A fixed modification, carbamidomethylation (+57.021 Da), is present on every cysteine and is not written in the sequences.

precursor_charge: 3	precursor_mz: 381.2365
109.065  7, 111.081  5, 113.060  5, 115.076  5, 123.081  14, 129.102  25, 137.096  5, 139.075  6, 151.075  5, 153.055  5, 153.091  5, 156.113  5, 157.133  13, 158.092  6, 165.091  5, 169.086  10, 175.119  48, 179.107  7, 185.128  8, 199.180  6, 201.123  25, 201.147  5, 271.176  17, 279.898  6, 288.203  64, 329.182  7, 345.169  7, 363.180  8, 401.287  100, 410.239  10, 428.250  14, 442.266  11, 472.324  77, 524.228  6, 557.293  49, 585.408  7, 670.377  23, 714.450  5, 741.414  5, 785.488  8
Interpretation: DLKAELALLR
Match confidence: almost certain, 99%
Molecular formula: C51H92N14O15 | Matched intensity: 77% | Cleavages seen: 7 of 9 | Neutral mass: 1140.688 Da
Annotation: internal-LA-CO 157.133; y1-NH3 158.092; y1 175.119; internal-LA 185.128; a2 201.123; y3^2 201.147; y2-NH3 271.176; y2 288.203; internal-KAE 329.182; y3 401.287; b4-H2O 410.239; b4 428.250; internal-LKAE 442.266; y4 472.324; b5 557.293; y5 585.408; b6 670.377; y6 714.450; b7 741.414; y7 785.488

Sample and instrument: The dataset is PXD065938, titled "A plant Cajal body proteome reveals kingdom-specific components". The sample is from Nicotiana benthamiana. Recorded for this sample: material: leaf; extract: streptavidin-enriched biotinylated proteins; treatment: biotin labelling; method: Q Exactive HF, top7; pooled peak list. Proteins were subjected to digestion with trypsin. These are deconvoluted peaks, so an ion of higher charge, the precursor included, can appear at its 1+ m/z.